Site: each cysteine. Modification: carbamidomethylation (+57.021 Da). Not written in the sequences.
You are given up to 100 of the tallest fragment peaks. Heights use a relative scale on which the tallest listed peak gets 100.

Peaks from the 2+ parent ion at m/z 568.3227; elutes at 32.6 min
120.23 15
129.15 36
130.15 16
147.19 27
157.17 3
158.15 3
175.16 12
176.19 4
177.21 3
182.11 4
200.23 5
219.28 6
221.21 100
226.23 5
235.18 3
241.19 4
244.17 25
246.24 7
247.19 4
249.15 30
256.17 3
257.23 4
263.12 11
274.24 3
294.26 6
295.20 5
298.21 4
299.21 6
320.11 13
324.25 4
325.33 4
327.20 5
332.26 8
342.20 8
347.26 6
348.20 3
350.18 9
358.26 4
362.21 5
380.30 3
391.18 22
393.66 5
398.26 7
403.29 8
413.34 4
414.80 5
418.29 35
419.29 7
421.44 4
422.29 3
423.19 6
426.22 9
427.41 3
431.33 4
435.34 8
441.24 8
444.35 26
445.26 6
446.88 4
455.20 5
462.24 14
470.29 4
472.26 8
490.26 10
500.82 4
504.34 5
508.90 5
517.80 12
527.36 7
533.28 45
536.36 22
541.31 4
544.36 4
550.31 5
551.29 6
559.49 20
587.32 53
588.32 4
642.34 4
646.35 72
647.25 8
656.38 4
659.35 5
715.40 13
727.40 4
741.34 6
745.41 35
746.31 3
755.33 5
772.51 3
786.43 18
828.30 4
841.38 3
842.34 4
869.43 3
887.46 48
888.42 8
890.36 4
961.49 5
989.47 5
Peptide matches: {"TFTAKPE[Methyl]TVK": "fairly high"}
Modifications: methylation on E7
Molecular formula: C52H86N12O16
Matched intensity: 50%
Stretches of unproven order: none
What each peak is: 221.21: a2 | 646.35: b6 | 587.32: y5 | 887.46: y8 | 129.15: y1-H2O | 249.15: b2 | 147.19: y1 | 444.35: y8++ | 559.49: prec-H2O++ | 786.43: y7 | 120.23: imm(F) | 715.40: y6 | 517.80: y9++ | 490.26: y4 | 350.18: b3 | 332.26: b3-H2O | 647.25: b6 isotope | 472.26: y4-H2O | 888.42: y8 isotope | 246.24: y2 | 347.26: y3 | 989.47: b9 | 588.32: y5 isotope | 890.36: b8

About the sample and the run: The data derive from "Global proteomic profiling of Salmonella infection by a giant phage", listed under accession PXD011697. The material is from Salmonella phage SPN3US. Sample conditions: material: cells; medium: M9CA medium with glucose. Cleavage enzyme: trypsin. Instrument of acquisition: Orbitrap Fusion Lumos. The fragment scans are low resolution (about ±0.5 m/z).